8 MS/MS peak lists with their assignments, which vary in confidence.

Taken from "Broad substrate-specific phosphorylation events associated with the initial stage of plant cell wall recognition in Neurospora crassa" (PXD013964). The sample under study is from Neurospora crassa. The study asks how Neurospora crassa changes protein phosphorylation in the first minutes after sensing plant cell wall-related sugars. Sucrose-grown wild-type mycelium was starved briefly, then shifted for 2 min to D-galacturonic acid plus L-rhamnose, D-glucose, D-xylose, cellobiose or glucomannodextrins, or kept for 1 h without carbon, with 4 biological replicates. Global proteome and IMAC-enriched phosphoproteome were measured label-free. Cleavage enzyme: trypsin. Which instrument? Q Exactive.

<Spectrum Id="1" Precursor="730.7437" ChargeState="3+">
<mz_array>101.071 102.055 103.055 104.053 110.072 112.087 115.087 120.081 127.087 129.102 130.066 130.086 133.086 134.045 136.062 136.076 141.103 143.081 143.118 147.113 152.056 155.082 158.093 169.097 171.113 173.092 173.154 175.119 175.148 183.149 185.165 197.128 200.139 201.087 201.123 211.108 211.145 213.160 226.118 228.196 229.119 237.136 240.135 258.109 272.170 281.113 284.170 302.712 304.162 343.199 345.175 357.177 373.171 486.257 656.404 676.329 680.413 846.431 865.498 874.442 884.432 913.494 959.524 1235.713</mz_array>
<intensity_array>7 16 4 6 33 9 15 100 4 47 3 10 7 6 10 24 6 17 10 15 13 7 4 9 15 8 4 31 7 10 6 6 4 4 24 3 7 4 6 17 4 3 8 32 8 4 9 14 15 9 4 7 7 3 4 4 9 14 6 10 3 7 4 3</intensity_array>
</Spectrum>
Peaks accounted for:
mz,ion
147.113,y1 +K
284.170,y2 +H
680.413,y6
865.498,y8 +NA
1235.713,y12
143.081,b2 +AA
258.109,b3 +D
129.102,y1-18
130.086,y1-17
115.087,a2
373.171,int GSDL
110.072,immonium H
Best hit: AADIVGSDLIGTLVNAPLSVHK (90%)
Elemental formula: C97H164N26O31 | Bond coverage: 7 of 21 | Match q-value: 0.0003 | Observed mass: 2189.209 Da

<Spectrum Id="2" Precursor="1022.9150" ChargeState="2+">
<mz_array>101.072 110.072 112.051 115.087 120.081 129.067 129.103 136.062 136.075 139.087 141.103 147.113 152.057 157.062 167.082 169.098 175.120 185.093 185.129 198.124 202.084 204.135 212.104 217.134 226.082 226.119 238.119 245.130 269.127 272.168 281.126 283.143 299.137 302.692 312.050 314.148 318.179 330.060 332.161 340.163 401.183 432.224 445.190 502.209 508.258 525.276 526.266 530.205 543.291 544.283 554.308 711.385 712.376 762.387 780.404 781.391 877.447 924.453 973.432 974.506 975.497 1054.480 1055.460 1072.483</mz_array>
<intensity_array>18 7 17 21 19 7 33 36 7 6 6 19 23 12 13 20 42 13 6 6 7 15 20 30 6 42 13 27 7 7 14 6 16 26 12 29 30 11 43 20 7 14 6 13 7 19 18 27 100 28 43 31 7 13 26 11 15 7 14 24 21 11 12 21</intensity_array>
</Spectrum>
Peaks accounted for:
mz,ion
147.113,y1 +K
204.135,y2 +G
318.179,y3 +N
543.291,y5 +PQ
711.385,y7 +PA
1072.483,y10 +PPS[Phospho]
202.084,b2 +NS
299.137,b3 +P
129.103,y1-18
526.266,y5-17
780.404,y8-98
877.447,y9-98
974.506,y10-98
1054.480,y10-18
1055.460,y10-17
281.126,b3-18
332.161,int SPF
340.163,int PQN
508.258,int PAPQN
530.205,int PPS[Phospho]PA
101.072,immonium Q
120.081,immonium F
Best hit: NSPFSMAS[Phospho]APPS[Phospho]PAPQNGK (75%); else NSPFS[Phospho]MASAPPS[Phospho]PAPQNGK (25%)
Observed mass: 2043.815 Da

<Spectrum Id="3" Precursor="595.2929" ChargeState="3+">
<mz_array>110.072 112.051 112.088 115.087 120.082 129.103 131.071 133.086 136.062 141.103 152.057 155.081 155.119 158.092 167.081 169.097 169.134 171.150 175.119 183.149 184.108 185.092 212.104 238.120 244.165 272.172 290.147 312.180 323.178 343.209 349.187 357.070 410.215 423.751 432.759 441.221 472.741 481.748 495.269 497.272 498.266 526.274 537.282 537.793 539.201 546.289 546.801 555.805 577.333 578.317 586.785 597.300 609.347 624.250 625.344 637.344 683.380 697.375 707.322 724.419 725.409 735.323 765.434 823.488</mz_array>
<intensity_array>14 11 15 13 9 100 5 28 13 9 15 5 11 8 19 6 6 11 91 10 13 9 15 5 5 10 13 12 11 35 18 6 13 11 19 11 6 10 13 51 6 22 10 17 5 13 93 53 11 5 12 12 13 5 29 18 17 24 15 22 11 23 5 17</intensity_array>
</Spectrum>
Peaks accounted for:
mz,ion
175.119,y1 +R
343.209,y3 +PA
624.250,y5 +NS[Phospho]
539.201,b4
735.323,b6 +PV
481.748,b8^2 +KV
158.092,y1-17
526.274,y5-98
625.344,y6-98
724.419,y7-98
823.488,y8-98
441.221,b4-98
637.344,b6-98
765.434,b7-98
432.759,b8-98^2
472.741,b8-18^2
707.322,a6
112.088,immonium R-17
Best hit: TNRS[Phospho]PVKVVVNS[Phospho]PAR (80%); else T[Phospho]NRSPVKVVVNS[Phospho]PAR (20%)
Observed mass: 1782.857 Da

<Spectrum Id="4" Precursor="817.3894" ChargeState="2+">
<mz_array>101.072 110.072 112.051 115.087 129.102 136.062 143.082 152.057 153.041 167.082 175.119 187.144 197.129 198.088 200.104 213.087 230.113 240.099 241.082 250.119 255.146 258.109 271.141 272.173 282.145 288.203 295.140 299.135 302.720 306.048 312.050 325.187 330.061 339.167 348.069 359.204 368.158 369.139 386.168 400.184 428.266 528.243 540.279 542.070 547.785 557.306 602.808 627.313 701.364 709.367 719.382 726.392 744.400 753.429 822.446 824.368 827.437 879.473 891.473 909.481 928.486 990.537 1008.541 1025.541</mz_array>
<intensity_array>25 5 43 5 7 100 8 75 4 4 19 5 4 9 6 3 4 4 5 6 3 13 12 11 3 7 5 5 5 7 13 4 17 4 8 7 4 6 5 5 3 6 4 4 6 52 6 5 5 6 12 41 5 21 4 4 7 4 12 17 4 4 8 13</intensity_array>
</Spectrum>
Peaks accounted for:
mz,ion
175.119,y1 +R
272.173,y2 +P
359.204,y3 +S
557.306,y5 +PT
753.429,y7 +PV
143.082,b2 +AA
271.141,b3 +Q
400.184,b4 +E
528.243,b5 +Q
627.313,b6 +V
255.146,y2-17
540.279,y5-17
822.446,y8-98
909.481,y9-98
115.087,a2
368.158,int QEQ-18
386.168,int QEQ
101.072,immonium Q
Best hit: AAQEQVSS[Phospho]PVPTSPR (50%); else AAQEQVS[Phospho]SPVPTSPR (35%)
Observed mass: 1632.764 Da

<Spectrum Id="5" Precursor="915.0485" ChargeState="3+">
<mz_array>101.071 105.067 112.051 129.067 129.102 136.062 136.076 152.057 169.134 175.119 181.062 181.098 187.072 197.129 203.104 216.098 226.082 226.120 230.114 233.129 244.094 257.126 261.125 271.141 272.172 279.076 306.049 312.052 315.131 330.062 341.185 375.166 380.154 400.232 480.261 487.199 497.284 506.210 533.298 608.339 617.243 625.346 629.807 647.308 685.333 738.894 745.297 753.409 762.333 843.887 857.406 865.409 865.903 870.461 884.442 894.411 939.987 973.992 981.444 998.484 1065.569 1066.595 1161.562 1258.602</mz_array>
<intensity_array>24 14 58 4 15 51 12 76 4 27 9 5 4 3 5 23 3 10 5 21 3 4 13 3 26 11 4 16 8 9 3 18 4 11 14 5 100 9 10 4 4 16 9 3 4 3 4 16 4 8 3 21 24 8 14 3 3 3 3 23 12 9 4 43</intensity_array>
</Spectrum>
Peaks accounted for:
mz,ion
175.119,y1 +R
400.232,y3 +PQ
497.284,y4 +P
625.346,y5 +Q
753.409,y6 +Q
884.442,y7 +M
998.484,y8 +N
1258.602,y10 +PY
629.807,y10^2
216.098,b2 +SQ
480.261,y4-17
257.126,int GAQ
375.166,int PYN
506.210,int PYNM
101.071,immonium Q
136.076,immonium Y
Best hit: SQPT[Phospho]PTQS[Phospho]AGNGAQPYNMQQPPQR (55%); else SQPT[Phospho]PT[Phospho]QSAGNGAQPYNMQQPPQR (20%); else SQPTPT[Phospho]QS[Phospho]AGNGAQPYNMQQPPQR (10%)
Observed mass: 2742.124 Da

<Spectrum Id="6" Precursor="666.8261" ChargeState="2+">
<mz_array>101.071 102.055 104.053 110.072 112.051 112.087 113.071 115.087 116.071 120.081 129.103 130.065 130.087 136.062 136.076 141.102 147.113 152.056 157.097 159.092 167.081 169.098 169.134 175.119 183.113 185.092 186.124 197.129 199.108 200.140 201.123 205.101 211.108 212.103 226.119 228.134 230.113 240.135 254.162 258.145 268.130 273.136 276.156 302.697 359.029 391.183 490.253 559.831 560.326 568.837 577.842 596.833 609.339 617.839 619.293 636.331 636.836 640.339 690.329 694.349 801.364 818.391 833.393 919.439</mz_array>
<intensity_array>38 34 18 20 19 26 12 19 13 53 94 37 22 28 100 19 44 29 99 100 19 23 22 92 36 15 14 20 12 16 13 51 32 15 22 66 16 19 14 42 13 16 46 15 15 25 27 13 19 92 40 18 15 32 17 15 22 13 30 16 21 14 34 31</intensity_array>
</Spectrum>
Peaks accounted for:
mz,ion
147.113,y1 +K
276.156,y2 +E
391.183,y3 +D
490.253,y4 +V
619.293,y5 +E
690.329,y6 +A
818.391,y7 +Q
919.439,y8 +T
228.134,b2 +LN
129.103,y1-18
130.087,y1-17
258.145,y2-18
801.364,y7-17
211.108,b2-17
200.140,a2
101.071,immonium Q
102.055,immonium E
159.092,immonium W
Best hit: LNWTQAEVDEK (99%)
Elemental formula: C58H89N15O21 | Bond coverage: 9 of 10 | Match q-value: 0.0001 | Observed mass: 1331.638 Da

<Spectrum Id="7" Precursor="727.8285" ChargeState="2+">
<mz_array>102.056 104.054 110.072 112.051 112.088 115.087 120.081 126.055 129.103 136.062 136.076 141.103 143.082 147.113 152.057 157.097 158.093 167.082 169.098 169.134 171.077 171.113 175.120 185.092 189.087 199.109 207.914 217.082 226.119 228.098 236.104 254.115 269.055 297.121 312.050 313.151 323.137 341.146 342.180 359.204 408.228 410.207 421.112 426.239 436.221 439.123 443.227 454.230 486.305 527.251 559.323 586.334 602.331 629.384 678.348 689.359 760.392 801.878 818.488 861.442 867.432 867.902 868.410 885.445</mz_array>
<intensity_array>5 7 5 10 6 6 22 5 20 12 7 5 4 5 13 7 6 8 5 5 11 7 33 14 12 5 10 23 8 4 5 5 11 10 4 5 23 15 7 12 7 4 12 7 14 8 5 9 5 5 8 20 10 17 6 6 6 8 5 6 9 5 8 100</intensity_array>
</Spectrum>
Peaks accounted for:
mz,ion
175.120,y1 +R
359.204,y3 +PS
586.334,y5 +NL
885.445,y8 +PSD
443.227,y8^2
189.087,b2 +ST
158.093,y1-17
342.180,y3-17
867.432,y8-18
868.410,y8-17
171.077,b2-18
439.123,b4-18
527.251,int PSDNL
112.088,immonium R-17
Best hit: STTS[Phospho]IPSDNLPSR (40%); else STT[Phospho]SIPSDNLPSR (20%); else ST[Phospho]TSIPSDNLPSR (20%); else S[Phospho]TTSIPSDNLPSR (10%)
Observed mass: 1453.642 Da

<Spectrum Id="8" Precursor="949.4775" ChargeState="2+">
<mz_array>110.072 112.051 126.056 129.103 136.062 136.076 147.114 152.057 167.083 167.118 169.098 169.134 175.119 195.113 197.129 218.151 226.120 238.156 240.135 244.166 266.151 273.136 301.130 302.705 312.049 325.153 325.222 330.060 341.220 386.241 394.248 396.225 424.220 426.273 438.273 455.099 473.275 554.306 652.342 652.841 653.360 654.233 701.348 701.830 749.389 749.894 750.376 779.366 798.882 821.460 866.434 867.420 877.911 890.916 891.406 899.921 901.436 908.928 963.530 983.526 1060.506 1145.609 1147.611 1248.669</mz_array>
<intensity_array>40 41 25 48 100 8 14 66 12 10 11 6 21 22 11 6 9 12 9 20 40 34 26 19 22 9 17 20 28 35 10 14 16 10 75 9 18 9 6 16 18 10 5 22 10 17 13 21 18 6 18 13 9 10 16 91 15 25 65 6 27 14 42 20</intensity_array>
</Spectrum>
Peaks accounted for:
mz,ion
147.114,y1 +K
218.151,y2 +A
386.241,y4 +PA
473.275,y5 +S
963.530,y10
1147.611,y12 +PS
1248.669,y13 +T
129.103,y1-18
821.460,y17-98^2
325.153,b4-98
424.220,b5-98
653.360,b7-98
867.420,b18-18^2
Best hit: SAS[Phospho]PVKTPSPPPAQSPAAK (50%); else S[Phospho]ASPVKTPSPPPAQSPAAK (45%)
Observed mass: 1896.940 Da